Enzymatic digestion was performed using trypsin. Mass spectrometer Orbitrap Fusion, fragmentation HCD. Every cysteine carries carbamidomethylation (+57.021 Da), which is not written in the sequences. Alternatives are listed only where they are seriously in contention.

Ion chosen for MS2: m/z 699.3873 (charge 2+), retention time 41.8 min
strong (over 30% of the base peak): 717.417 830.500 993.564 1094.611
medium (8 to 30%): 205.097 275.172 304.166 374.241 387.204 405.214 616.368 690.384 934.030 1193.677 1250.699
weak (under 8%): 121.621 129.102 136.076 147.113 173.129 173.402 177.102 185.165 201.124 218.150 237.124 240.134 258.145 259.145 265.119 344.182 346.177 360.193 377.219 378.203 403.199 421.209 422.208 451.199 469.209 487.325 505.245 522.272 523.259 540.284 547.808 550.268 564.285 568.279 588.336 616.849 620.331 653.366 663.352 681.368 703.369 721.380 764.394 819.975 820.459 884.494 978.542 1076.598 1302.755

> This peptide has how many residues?
The peptide has 13 residues.

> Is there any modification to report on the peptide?
Nope.

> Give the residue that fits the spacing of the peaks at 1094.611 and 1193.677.
The residue mass of valine (V) is 99.068, which matches the gap of 99.066.

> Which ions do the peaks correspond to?
147.113 -> y_1+ +K | 218.150 -> y_2+ +A | 275.172 -> y_3+ +G | 374.241 -> y_4+ +V | 487.325 -> y_5+ +L | 616.368 -> y_6+ +E | 717.417 -> y_7+ +T | 830.500 -> y_8+ +I | 993.564 -> y_9+ +Y | 1094.611 -> y_10+ +T | 547.808 -> y_10++ | 1193.677 -> y_11+ +V | 1250.699 -> y_12+ +G | 205.097 -> b_2+ +FG | 304.166 -> b_3+ +V | 405.214 -> b_4+ +T | 568.279 -> b_5+ +Y | 681.368 -> b_6+ +I | 129.102 -> y_1-H2O+ | 201.124 -> y_2-NH3+ | 258.145 -> y_3-NH3+ | 1076.598 -> y_10-H2O+ | 588.336 -> y_11-H2O++ | 616.849 -> y_12-H2O++ | 387.204 -> b_4-H2O+ | 550.268 -> b_5-H2O+ | 663.352 -> b_6-H2O+ | 764.394 -> b_7-H2O+ | 177.102 -> a_2+ | 377.219 -> a_4+ | 540.284 -> a_5+ | 653.366 -> a_6+ | 690.384 -> precursor-H2O++ | 237.124 -> int(TY-CO) | 265.119 -> int(TY) | 344.182 -> int(ITE) | 360.193 -> int(TYI-H2O) | 378.203 -> int(TYI) | 421.209 -> int(GVTY) | 136.076 -> immonium Y

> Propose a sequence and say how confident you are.
#1 FGVTYITELVGAK (prob. 0.99)

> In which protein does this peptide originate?
Ycf48-like protein (hcf1364, A0A0D8FQT2), residues 83 to 95.

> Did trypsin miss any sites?
Missed cleavages: none.

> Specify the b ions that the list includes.
b2, b3, b4, b5 and b6.